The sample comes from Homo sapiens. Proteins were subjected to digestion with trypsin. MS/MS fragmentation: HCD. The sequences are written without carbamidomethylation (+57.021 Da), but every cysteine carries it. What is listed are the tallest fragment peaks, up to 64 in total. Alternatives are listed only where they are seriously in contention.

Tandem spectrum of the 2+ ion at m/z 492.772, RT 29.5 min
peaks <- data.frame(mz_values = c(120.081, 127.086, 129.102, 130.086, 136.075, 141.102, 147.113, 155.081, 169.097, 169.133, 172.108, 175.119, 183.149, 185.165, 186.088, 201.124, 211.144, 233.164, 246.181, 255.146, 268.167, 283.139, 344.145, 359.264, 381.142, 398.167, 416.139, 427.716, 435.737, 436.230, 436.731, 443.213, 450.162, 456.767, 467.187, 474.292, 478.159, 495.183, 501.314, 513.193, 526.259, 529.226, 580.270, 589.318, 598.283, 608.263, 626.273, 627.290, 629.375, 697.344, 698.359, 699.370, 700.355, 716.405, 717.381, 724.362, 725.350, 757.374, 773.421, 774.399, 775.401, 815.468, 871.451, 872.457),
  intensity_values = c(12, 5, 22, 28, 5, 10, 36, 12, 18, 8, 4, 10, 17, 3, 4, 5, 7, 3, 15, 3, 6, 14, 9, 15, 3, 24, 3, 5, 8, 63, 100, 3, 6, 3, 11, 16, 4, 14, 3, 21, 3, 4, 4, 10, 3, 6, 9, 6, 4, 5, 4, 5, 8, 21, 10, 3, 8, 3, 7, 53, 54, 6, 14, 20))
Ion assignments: {"y1 +K": 147.113, "y2 +V": 246.181, "y3 +L": 359.264, "y4 +N(deam)": 474.292, "y5 +D": 589.318, "y6 +Q": 717.381, "y7 +G": 774.399, "y8 +P": 871.451, "y8++": 436.230, "b2 +LP": 211.144, "b3 +G": 268.167, "b6 +QDN(deam)": 626.273, "y1-H2O": 129.102, "y1-NH3": 130.086, "y6-H2O": 699.370, "y6-NH3": 700.355, "y7-NH3": 757.374, "y8-NH3++": 427.716, "b6-H2O": 608.263, "a2": 183.149, "a6": 598.283, "int(PGQ)": 283.139, "int(DN(deam)L)": 344.145, "int(PGQD)": 398.167, "int(GQDN(deam))": 416.139, "int(DN(deam)LV)": 443.213, "int(PGQDN(deam))": 513.193}
Peptide matches: {"LPGQDN(deam)LVK": 0.99}
Modified residues: deamidation on N6; Molecular formula: C43H73N11O15; Intensity explained: 51%; Bond coverage: 8 of 8; Protein's organism: Homo sapiens; Order not fixed by the main ion series: none